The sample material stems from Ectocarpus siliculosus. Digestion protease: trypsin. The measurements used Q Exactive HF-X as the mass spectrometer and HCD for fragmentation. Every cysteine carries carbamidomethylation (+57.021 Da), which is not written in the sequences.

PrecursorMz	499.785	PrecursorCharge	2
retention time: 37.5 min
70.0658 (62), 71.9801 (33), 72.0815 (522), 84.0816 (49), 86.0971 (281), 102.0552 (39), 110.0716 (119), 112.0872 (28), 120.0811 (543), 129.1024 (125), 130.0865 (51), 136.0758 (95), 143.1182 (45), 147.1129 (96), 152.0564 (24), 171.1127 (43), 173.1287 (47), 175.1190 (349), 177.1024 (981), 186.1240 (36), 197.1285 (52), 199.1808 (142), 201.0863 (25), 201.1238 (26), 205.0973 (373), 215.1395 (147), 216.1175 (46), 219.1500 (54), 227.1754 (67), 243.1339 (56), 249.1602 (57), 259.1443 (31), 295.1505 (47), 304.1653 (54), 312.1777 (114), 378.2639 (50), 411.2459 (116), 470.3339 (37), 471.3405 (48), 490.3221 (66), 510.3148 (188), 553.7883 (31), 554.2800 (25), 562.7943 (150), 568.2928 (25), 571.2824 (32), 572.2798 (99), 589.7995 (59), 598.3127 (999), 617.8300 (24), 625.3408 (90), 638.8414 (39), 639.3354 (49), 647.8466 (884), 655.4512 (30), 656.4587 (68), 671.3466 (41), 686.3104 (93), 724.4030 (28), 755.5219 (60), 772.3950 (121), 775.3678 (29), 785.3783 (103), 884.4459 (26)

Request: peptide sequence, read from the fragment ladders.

Taking the precursor at m/z 499.785 with its charge of 2+, we get a neutral mass of 997.555 Da.

y series, C-terminal end first, starting from the mass of water plus a proton (19.018):
y1 175.1190: +156.1012 = R
y2 304.1653: +129.0463 = E
y ion 572.2798: +268.1145 = a gap that could be H + M
y ion 671.3466: +99.0668 = V
y ion 772.3950: +101.0484 = T
Delta mass, final y ion to intact peptide (MH+): 226.17 = possibly L/I + L/I

Together the steps give <gap 226.17>TV<gap 268.1145>ER, with each open stretch written as its mass.

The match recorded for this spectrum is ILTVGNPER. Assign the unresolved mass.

The gap of 226.17 is IL, calculated 226.168.
The gap of 268.1145 is GNP, calculated 268.117.
The peptide's calculated mass is 997.556 Da.

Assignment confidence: almost certain, 99%
Fragment matches: [(70.0658, "immonium P"), (72.0815, "immonium V"), (86.0971, "immonium L/I"), (102.0552, "immonium E"), (112.0872, "immonium R-NH3"), (175.1190, "y1"), (199.1808, "a2"), (227.1754, "b2"), (304.1653, "y2"), (572.2798, "y5"), (671.3466, "y6"), (772.3950, "y7")]